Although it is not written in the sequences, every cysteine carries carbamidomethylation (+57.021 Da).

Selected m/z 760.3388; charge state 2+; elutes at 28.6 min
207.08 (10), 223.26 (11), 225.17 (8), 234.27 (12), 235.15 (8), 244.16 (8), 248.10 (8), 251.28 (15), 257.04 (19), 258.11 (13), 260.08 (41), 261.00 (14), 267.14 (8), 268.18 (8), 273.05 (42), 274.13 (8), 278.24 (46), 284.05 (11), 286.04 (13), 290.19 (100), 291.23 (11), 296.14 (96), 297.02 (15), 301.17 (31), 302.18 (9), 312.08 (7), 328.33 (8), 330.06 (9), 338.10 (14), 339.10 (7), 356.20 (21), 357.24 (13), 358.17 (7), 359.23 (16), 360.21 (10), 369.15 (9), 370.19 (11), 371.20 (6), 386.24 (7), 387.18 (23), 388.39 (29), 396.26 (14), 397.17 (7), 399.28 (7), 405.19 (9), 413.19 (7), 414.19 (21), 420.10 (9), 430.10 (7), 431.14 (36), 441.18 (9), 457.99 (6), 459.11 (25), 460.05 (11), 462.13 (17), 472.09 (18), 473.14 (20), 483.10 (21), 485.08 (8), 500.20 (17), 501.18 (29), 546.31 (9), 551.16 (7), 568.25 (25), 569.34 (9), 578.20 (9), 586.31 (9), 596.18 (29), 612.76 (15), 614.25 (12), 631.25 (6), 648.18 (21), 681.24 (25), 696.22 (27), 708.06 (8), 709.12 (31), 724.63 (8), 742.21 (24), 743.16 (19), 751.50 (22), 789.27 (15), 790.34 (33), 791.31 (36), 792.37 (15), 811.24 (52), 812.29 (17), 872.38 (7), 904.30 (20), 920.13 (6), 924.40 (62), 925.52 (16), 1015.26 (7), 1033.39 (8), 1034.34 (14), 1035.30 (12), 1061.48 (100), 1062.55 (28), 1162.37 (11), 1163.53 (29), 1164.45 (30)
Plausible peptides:
  ASHYHLYWGDDR (0.99)
PTMs: none | Elemental formula: C69H90N20O20 | Calculated mass: 1518.6640 Da | Error: -0.6 ppm | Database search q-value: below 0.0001 | Protein: Probable metal-binding protein YrpE (yrpE, O05410) | Position in protein: 210-221 | Taxon: Bacillus subtilis | Order taken from the database: A1-H3, D11-R12
Labelled peaks: a3 = 268.18; y2-NH3 = 273.05; y2 = 290.19; b3 = 296.14; y3 = 405.19; a4 = 431.14; b4-H2O = 441.18; b4 = 459.11; y4 = 462.13; a5 = 568.25; b5-H2O = 578.20; b5 = 596.18; y9++ = 612.76; y5-NH3 = 631.25; y5 = 648.18; parent-H2O++ = 751.50; y6 = 811.24; y6 iso1 = 812.29; b7 = 872.38; y7 = 924.40; y7 iso1 = 925.52; y8 = 1061.48; y8 iso1 = 1062.55

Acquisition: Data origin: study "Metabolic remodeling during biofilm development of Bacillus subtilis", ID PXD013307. Sample: Bacillus subtilis subsp. subtilis NCIB 3610 = ATCC 6051 = DSM 10. The sample: strain: NCIB 3610; material: pellicle biofilm cells; time: 28 h. Proteins were digested with trypsin. How were the ions fragmented? By HCD. Fragment tolerance: 0.5 m/z.